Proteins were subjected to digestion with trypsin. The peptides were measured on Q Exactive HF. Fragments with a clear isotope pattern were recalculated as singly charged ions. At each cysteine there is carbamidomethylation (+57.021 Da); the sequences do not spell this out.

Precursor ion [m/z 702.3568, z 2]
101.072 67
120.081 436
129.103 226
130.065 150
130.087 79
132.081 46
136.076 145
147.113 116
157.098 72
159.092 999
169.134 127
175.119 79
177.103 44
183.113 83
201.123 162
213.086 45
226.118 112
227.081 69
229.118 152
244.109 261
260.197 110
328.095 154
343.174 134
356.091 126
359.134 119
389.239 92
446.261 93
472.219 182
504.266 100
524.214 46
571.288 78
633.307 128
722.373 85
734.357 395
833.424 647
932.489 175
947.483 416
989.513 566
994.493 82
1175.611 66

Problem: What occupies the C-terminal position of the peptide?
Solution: Lysine, symbol K.

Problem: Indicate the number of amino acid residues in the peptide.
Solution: A total of 12 residues.

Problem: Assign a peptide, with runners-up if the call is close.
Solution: LDWGVVTEDELK
Assignment confidence: 99%

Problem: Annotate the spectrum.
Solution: 129.103 [y1-H2O], 130.087 [y1-NH3], 147.113 [y1], 157.098 [GV internal], 159.092 [imm W], 201.123 [a2], 229.118 [b2], 244.109 [WG internal], 260.197 [y2], 343.174 [WGV internal], 359.134 [DWG internal], 389.239 [y3], 472.219 [b4], 504.266 [y4], 571.288 [b5], 633.307 [y5], 734.357 [y6], 833.424 [y7], 932.489 [y8], 989.513 [y9]

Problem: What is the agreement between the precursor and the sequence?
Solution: theoretical_mz=702.3563; error=+0.7 ppm.

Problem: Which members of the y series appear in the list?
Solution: y1, y2, y3, y4, y5, y6, y7, y8 and y9.

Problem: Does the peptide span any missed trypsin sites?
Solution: No missed sites.